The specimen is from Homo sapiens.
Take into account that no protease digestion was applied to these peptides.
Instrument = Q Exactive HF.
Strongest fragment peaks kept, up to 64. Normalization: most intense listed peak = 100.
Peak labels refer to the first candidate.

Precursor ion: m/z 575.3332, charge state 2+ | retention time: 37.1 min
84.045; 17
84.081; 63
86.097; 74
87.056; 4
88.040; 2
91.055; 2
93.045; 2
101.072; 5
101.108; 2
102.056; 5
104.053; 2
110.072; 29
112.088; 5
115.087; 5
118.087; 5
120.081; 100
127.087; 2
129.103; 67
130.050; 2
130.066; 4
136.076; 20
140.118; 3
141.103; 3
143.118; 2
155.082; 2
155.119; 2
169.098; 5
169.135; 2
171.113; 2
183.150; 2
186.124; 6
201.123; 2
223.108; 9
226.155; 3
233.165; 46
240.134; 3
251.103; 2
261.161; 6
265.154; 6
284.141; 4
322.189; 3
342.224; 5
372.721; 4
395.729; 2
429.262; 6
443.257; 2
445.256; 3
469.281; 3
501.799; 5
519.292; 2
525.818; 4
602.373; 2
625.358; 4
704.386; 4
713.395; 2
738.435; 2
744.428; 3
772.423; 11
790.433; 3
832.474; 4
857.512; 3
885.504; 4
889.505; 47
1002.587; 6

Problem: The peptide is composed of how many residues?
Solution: The peptide has 9 residues.

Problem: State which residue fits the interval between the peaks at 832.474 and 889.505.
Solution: Measured gap 57.031 versus residue mass 57.021: a match to glycine (G).

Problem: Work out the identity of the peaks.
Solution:
118.087  y1 +V
265.154  y2 +F
704.386  y5 +RPW
832.474  y6 +K
889.505  y7 +G
445.256  y7^2+
1002.587  y8 +L
501.799  y8^2+
261.161  b2 +FL
602.373  b5 +GKR
885.504  b7 +PW
443.257  b7^2+
233.165  a2
857.512  a7
143.118  int. LG-28
171.113  int. LG
186.124  int. GK
284.141  int. PW
342.224  int. GKR
84.081  imm K-17
86.097  imm L/I
101.108  imm K
112.088  imm R-17
120.081  imm F

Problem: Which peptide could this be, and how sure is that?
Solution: FLGKRPWFV
ID confidence: high, 99%